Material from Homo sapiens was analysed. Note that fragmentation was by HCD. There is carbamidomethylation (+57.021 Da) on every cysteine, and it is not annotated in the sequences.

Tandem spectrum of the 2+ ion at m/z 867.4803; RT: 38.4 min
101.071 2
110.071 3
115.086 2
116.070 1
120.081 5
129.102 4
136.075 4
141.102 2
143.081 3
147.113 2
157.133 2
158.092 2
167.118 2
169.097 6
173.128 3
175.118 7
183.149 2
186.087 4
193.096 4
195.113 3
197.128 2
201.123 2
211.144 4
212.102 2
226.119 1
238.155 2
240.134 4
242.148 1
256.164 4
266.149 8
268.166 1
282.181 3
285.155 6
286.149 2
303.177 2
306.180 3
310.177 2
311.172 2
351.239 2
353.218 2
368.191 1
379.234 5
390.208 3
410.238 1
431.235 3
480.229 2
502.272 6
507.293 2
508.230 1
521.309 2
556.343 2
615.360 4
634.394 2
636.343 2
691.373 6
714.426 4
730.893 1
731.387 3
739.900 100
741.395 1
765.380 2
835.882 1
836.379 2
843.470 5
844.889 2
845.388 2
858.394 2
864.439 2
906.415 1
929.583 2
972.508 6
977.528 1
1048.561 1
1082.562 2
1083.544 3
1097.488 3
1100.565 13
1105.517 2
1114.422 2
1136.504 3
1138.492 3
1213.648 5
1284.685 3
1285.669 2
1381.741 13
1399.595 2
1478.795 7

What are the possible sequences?
AALPPAIQEEVLAQQR (confident, 99%)

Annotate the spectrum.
[(175.118, "y1"), (303.177, "y2"), (431.235, "y3"), (502.272, "y4"), (615.360, "y5"), (714.426, "y6"), (843.470, "y7"), (972.508, "y8"), (1100.565, "y9"), (1213.648, "y10"), (1284.685, "y11"), (1381.741, "y12"), (691.373, "y12²⁺"), (1478.795, "y13"), (739.900, "y13²⁺"), (143.081, "b2"), (256.164, "b3"), (353.218, "b4"), (521.309, "b6"), (634.394, "b7"), (158.092, "y1-NH3"), (286.149, "y2-NH3"), (1082.562, "y9-H2O"), (1083.544, "y9-NH3"), (730.893, "y13-H2O²⁺"), (731.387, "y13-NH3²⁺"), (238.155, "b3-H2O"), (115.086, "a2"), (141.102, "internal-PA-CO"), (167.118, "internal-PP-CO"), (169.097, "internal-PA"), (183.149, "internal-LP-CO"), (195.113, "internal-PP"), (211.144, "internal-LP"), (242.148, "internal-IQ"), (266.149, "internal-PPA"), (282.181, "internal-ALP"), (379.234, "internal-ALPP"), (410.238, "internal-PAIQ"), (507.293, "internal-PPAIQ"), (101.071, "immonium Q")]

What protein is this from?
E3 ubiquitin-protein ligase HUWE1 (HUWE1, Q7Z6Z7), residues 3023 to 3038.

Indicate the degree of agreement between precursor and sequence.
-0.7 ppm, based on a calculated m/z of 867.4809.

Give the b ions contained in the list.
b2, b3, b4, b6 and b7.

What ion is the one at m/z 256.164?
It is b3 at m/z 256.164: the first 3 residues (AAL), charge 1+.